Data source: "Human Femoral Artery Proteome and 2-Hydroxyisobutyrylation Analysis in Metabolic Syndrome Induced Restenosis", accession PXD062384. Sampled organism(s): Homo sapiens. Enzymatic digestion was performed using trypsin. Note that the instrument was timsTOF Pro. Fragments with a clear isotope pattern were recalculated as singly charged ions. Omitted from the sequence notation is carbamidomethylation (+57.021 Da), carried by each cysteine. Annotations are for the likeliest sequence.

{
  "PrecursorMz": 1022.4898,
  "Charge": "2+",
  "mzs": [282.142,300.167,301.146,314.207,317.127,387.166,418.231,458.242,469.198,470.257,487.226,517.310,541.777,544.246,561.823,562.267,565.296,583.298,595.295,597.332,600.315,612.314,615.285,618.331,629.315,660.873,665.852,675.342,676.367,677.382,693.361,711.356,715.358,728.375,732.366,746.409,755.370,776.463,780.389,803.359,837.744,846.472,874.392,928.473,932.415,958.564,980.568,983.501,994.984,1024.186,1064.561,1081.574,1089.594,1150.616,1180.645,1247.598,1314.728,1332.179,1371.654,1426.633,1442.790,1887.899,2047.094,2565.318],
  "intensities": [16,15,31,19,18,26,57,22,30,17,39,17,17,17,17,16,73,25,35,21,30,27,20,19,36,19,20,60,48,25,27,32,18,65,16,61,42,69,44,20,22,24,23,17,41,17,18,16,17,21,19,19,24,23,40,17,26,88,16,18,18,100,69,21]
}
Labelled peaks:
301.146 → b3
418.231 → y4
544.246 → b5-H2O
562.267 → b5
565.296 → y5
675.342 → b6
693.361 → y6
780.389 → y7
874.392 → b8-NH3
Putative IDs:
  ATQFNITDEIMSQFPSSK [90%]
Precursor error: +1.5 ppm
Matched intensity: 18%
Bonds covered: 7 of 17
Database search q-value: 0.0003
Protein: Transforming growth factor beta-1-induced transcript 1 protein (TGFB1I1, O43294)
Protein's organism: Homo sapiens
Order not shown by the fragments: A1-Q3, F4-N5, T7-M11, P15-K18